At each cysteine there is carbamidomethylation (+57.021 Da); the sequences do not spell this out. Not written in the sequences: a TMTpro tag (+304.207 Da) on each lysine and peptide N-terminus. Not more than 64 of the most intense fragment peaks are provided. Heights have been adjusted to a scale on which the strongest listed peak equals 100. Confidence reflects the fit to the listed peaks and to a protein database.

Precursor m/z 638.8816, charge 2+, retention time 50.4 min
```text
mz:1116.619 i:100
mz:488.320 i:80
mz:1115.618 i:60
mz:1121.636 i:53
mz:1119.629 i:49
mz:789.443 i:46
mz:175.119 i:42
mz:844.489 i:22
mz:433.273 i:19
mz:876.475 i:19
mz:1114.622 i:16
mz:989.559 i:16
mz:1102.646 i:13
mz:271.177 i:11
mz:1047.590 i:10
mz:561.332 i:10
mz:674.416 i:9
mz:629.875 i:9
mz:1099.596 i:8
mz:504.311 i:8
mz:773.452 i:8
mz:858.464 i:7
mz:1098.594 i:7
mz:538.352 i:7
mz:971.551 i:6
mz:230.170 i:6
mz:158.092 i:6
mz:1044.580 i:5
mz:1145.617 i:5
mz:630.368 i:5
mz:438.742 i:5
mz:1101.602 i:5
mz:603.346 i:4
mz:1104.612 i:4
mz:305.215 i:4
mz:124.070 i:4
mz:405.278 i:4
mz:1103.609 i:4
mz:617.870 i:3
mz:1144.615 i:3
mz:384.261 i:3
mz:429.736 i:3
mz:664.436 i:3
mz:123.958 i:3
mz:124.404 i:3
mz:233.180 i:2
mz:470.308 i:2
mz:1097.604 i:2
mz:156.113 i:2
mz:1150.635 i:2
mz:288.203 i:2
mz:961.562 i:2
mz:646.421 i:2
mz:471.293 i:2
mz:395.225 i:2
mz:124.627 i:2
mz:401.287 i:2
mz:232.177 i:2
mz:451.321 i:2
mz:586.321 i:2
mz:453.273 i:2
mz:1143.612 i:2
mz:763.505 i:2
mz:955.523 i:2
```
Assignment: QAGIDSLLR
Assignment confidence: 0.99
Alternatives: nothing close
Modifications: only the fixed ones
Elemental formula: C49[13C]7H98N14[15N]2O17
Monoisotopic mass: 1275.7471 Da
Error: +1.2 ppm
Share of listed intensity explained: 48%
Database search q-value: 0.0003
Protein: Trafficking protein particle complex subunit 4 (Trappc4, Q9ES56)
Position in protein: 163-171
Taxon: Mus musculus
Order not fixed by the main ion series: none
Assigned peaks: 175.119: y1 | 288.203: y2 | 401.287: y3 | 488.320: y4 | 603.346: y5 | 773.452: y7 | 844.489: y8 | 433.273: b1 | 504.311: b2 | 561.332: b3 | 674.416: b4 | 789.443: b5 | 876.475: b6 | 989.559: b7 | 1102.646: b8 | 158.092: y1-NH3 | 271.177: y2-NH3 | 384.261: y3-NH3 | 470.308: y4-H2O | 471.293: y4-NH3 | 586.321: y5-NH3 | 858.464: b6-H2O | 971.551: b7-H2O | 405.278: a1 | 646.421: a4 | 961.562: a7 | 629.875: precursor-H2O++ | 630.368: precursor-NH3++ | 305.215: tag ion

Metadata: The sample material stems from Mus musculus. Sample conditions: extract: streptavidin-enriched biotinylated proteins; fraction: fraction 7. Protein digestion was performed with trypsin. The technique used to fragment the peptides was HCD.